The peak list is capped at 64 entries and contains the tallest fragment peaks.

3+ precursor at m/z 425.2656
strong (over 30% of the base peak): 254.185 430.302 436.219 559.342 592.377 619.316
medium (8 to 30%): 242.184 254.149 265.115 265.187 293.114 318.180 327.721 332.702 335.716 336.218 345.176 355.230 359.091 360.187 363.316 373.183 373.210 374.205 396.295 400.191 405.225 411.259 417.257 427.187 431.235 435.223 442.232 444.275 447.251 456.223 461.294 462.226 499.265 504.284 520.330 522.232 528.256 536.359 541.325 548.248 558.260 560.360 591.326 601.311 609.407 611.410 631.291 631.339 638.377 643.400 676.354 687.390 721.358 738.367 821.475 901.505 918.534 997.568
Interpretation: KVKPVYEGILK (98%)
Mods: none | Elemental formula: C61H104N14O15 | Precursor error: -4.4 ppm | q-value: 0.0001 | Protein: ATP-binding cassette, subfamily B, MsbA (SAMN05444388_10396, A0A1M5KJ47) | Protein positions: 54-64 | Taxon: Flavobacterium johnsoniae | Residues the ladder does not order: K1-K3, V5-Y6, I9-K11
Annotation: y5 = 559.342, y4 = 430.302, y8 = 918.534, b8 = 901.505, y7 = 821.475, y2-H2O = 242.184, b9-NH3 = 997.568, y5-H2O = 541.325

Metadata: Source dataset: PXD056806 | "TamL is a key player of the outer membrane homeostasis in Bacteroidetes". The sample was obtained from Flavobacterium johnsoniae. Sample conditions: medium: CYE medium. The proteins had been digested by trypsin. These spectra were measured on timsTOF Pro.